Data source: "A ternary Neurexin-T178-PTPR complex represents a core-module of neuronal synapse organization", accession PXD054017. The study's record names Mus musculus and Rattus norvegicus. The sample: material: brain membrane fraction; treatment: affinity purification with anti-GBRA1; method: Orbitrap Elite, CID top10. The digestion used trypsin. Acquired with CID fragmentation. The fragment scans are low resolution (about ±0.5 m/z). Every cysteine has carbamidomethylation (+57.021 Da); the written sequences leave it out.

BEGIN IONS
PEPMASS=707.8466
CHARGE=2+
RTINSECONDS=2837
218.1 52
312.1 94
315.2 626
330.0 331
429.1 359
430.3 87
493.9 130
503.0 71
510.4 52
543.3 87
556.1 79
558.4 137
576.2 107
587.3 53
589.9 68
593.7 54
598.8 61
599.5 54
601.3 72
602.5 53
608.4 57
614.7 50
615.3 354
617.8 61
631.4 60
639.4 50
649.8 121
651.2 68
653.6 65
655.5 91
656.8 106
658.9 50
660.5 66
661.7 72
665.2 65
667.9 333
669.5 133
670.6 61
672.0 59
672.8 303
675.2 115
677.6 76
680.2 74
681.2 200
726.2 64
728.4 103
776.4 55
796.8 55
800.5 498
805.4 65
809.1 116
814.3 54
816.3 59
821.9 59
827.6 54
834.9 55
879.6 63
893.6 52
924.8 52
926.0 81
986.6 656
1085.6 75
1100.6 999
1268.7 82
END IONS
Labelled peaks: 218.1: y2 +AK, 315.2: y3 +P, 430.3: y4 +D, 558.4: y5 +K, 800.5: y7 +IE, 986.6: y8 +W, 493.9: y8^2+, 1085.6: y9 +V, 543.3: y9^2+, 330.0: b3 +(+27.99)-GDE, 429.1: b4 +V, 615.3: b5 +W, 728.4: b6 +I, 1100.6: b9 +EKD, 1268.7: b11 +PA, 312.1: b3-18, 587.3: a5
Proposed peptide: (+27.99)-GDEVWIEKDPAK
Reliability: 90%
Mods: formylation on the N-terminus; Error: +0.7 ppm; Bond coverage: 9 of 11; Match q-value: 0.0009; Neutral mass: 1413.679 Da; Order taken from the database: G1-E3